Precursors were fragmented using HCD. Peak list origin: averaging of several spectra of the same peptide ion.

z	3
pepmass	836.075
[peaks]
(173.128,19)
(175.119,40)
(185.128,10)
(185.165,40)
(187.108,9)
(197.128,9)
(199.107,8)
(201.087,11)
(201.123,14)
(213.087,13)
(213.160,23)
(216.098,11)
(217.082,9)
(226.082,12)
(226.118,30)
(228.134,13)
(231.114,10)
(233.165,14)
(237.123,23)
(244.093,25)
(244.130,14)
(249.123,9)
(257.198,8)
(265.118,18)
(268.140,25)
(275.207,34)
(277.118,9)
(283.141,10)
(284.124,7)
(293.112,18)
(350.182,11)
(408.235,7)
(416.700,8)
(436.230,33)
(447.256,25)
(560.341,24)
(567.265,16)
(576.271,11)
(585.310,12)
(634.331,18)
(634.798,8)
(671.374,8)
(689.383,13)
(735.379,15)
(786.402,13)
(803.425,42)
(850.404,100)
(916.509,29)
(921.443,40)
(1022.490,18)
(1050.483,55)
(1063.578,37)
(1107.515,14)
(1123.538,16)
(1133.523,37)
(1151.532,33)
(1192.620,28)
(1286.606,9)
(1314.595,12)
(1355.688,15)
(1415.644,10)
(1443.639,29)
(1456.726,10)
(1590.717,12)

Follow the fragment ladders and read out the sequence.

Precursor at m/z 836.075 and 3+, hence neutral mass 2505.203 Da.

Series: y; read from: C-terminus; start: water plus a proton (19.018):
y2 275.207: +256.189 = perhaps K + K
y4 447.256: +172.049 = possibly D + G
y5 560.341: +113.085 = L/I
y6 689.383: +129.042 = E
y7 803.425: +114.042 = N
y8 916.509: +113.084 = L/I
y9 1063.578: +147.069 = F
y10 1192.620: +129.042 = E
y11 1355.688: +163.068 = Y
y12 1456.726: +101.038 = T
Gap between the last y ion and the whole peptide (MH+): 1049.48 = an unresolved gap

From a start of one proton (1.007), the b ions read from the N-terminal end:
b ion 268.140: +267.133 = an unresolved gap
b ion 436.230: +168.090 = possibly A + P
b ion 634.331: +198.101 = possibly P + T
b ion 735.379: +101.048 = T
b ion 850.404: +115.025 = D
b ion 921.443: +71.039 = A
b ion 1050.483: +129.040 = E
b ion 1151.532: +101.049 = T
b ion 1314.595: +163.063 = Y
b ion 1443.639: +129.044 = E
b ion 1590.717: +147.078 = F

These steps get as far as [267.133][168.090][198.101]TDAETYEFLNEL[172.049][256.189], leaving the gaps open. Leu and Ile weigh the same, so both are written L.

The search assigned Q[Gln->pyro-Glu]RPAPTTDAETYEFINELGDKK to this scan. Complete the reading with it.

- Q[Gln->pyro-Glu]R: calculated 267.133, observed 267.133
- PA: calculated 168.090, observed 168.090
- PT: calculated 198.100, observed 198.101
- GD: calculated 172.048, observed 172.049
- KK: calculated 256.190, observed 256.189
The peptide's calculated mass is 2505.202 Da.

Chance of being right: 99%
Explained peaks:
y3-NH3^2+: 187.108
internal-PT: 199.107
internal-AE: 201.087
internal-NE-CO: 216.098
internal-TD: 217.082
internal-NE-H2O: 226.082
internal-IN: 228.134
internal-TY-CO: 237.123
internal-NE: 244.093
internal-DK: 244.130
internal-EF-CO: 249.123
y2-H2O: 257.198
internal-TY: 265.118
b2: 268.140
y2: 275.207
internal-EF: 277.118
internal-YE: 293.112
a4: 408.235
b8-H2O^2+: 416.700
b4: 436.230
y4: 447.256
y5: 560.341
b11-H2O^2+: 567.265
b11^2+: 576.271
b6: 634.331
y6-H2O: 671.374
y6: 689.383
b7: 735.379
y7-NH3: 786.402
y7: 803.425
b8: 850.404
y8: 916.509
b9: 921.443
a10: 1022.490
b10: 1050.483
y9: 1063.578
a11: 1123.538
b11-H2O: 1133.523
b11: 1151.532
y10: 1192.620
a12: 1286.606
b12: 1314.595
y11: 1355.688
a13: 1415.644
b13: 1443.639
y12: 1456.726
b14: 1590.717